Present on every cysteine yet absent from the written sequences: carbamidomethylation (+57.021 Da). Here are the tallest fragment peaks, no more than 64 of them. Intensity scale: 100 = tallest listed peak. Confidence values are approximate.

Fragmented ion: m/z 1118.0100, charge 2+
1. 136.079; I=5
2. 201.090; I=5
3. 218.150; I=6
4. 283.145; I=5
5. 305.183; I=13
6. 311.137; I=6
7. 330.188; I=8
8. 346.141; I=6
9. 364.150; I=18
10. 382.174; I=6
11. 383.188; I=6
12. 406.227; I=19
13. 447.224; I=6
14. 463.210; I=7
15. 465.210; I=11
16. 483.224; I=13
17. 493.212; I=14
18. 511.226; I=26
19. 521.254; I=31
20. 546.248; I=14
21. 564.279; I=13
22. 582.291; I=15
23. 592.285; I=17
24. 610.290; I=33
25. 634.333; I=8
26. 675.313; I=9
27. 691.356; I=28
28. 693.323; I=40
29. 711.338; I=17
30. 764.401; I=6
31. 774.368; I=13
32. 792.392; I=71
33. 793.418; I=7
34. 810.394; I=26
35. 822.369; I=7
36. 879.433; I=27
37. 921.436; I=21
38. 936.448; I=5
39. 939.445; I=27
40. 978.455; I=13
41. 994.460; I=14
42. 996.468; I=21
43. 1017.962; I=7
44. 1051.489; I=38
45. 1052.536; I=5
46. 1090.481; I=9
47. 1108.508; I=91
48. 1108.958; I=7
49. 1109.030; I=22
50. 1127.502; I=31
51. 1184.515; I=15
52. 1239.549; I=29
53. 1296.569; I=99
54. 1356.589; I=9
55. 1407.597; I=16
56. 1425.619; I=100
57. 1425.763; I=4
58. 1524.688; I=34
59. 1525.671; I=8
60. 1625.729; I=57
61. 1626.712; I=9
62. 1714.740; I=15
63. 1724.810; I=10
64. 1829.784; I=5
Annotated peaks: 218.150 (y2 +AK); 305.183 (y3 +S); 406.227 (y4 +T); 521.254 (y5 +D); 634.333 (y6 +L); 691.356 (y7 +G); 879.433 (y9 +ST); 994.460 (y10 +D); 1051.489 (y11 +G); 1108.508 (y12 +G); 1239.549 (y13 +M); 1296.569 (y14 +G); 1425.619 (y15 +E); 1524.688 (y16 +V); 1625.729 (y17 +T); 1724.810 (y18 +V); 936.448 (y19++ +F); 1017.962 (y20++ +Y); 201.090 (b2 +EA); 364.150 (b3 +Y); 511.226 (b4 +F); 610.290 (b5 +V); 711.338 (b6 +T); 810.394 (b7 +V); 939.445 (b8 +E); 996.468 (b9 +G); 1127.502 (b10 +M); 1184.515 (b11 +G); 1356.589 (b13 +GD); 1714.740 (b17); 1829.784 (b18 +D); 1090.481 (y12-H2O); 546.248 (y12-NH3++); 1407.597 (y15-H2O); 346.141 (b3-H2O); 493.212 (b4-H2O); 592.285 (b5-H2O); 693.323 (b6-H2O); 792.392 (b7-H2O); 921.436 (b8-H2O); 978.455 (b9-H2O); 483.224 (a4); 582.291 (a5); 283.145 (internal YF-CO); 311.137 (internal YF); 382.174 (internal AYF)
Peptide call: EAYFVTVEGMGGDSTGLDTSAK
Estimated probability: 99%
Elemental formula: C95H147N23O37S

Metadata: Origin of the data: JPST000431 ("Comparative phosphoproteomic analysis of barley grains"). The sample: organism: Hordeum vulgare; material: seed embryo; extract: phosphopeptide enrichment (HAMMOC). Protein digestion was performed with trypsin. Instrument used: TripleTOF 5600.